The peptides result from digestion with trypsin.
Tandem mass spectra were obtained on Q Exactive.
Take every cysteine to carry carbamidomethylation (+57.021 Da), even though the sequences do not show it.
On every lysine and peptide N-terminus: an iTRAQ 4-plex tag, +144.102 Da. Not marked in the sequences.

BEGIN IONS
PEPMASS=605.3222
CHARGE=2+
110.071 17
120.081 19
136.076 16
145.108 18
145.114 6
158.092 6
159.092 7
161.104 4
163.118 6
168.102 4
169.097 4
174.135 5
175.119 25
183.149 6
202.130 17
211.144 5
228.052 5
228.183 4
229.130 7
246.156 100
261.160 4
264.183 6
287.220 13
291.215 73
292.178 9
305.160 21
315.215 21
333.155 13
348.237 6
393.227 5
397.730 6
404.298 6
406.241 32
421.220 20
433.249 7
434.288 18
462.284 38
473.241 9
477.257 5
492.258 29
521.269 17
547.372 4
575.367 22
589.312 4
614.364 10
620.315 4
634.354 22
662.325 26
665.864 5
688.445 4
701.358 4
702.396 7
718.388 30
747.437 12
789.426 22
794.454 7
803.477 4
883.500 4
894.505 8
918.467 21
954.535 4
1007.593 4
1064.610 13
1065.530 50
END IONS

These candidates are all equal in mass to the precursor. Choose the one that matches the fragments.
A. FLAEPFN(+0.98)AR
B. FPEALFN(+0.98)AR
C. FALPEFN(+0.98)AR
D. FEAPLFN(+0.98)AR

FEAPLFN(+0.98)AR, listed as D. The number of matched b and y ions is 5 for A, 6 for B, 5 for C and 10 for D.

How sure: firm, 99%
Peak identities: 246.156 y2 | 718.388 y6 | 492.258 b3 | 175.119 y1 | 789.426 y7 | 918.467 y8 | 421.220 b2 | 120.081 immonium F | 145.108 cleaved tag | 292.178 b1 | 473.241 internal-PLFN(+0.98) | 229.130 y2-NH3 | 702.396 b5 | 158.092 y1-NH3 | 264.183 a1 | 393.227 a2 | 589.312 b4 | 701.358 y6-NH3